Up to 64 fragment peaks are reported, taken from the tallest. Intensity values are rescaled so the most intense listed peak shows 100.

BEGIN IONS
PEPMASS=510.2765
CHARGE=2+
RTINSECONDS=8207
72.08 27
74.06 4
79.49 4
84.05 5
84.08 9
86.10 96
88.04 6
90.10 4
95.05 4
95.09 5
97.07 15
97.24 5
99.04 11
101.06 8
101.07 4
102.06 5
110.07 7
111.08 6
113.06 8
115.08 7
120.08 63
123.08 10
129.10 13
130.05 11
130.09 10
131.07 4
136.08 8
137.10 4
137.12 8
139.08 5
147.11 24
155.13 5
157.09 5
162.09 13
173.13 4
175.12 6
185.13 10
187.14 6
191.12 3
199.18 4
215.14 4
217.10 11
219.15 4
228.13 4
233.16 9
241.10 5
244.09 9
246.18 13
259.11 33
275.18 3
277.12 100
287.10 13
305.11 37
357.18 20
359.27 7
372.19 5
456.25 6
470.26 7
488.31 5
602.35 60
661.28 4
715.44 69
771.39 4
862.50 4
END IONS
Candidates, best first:
  [+42.0106]-DFINELVK (more likely than not, 70%)
Observed mass: 1018.538 Da
Identified fragments: 72.08 -> imm(V), 84.05 -> imm(E-H2O), 84.08 -> imm(K-NH3), 86.10 -> imm(L/I), 88.04 -> imm(D), 102.06 -> imm(E), 120.08 -> imm(F), 129.10 -> y1-H2O+, 130.05 -> a1+, 130.09 -> y1-NH3+, 147.11 -> y1+, 228.13 -> int IN, 244.09 -> int NE, 246.18 -> y2+, 277.12 -> a2+, 287.10 -> b2-H2O+, 305.11 -> b2+, 357.18 -> int INE, 359.27 -> y3+, 456.25 -> int NELV, 470.26 -> int INEL, 488.31 -> y4+, 602.35 -> y5+, 661.28 -> b5+, 715.44 -> y6+, 862.50 -> y7+

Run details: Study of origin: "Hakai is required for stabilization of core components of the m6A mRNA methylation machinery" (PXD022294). Sample species: Drosophila melanogaster. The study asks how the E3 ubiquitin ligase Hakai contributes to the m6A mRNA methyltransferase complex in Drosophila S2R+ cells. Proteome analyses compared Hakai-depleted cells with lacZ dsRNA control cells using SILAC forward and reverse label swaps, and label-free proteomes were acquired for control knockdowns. Sample details: strain: S2R+; material: cells; silac mix: Hakai knockdown (heavy) vs lacZ control knockdown (light), forward. Protease: trypsin. For these measurements the instrument was Q Exactive Plus and fragmentation was done by HCD.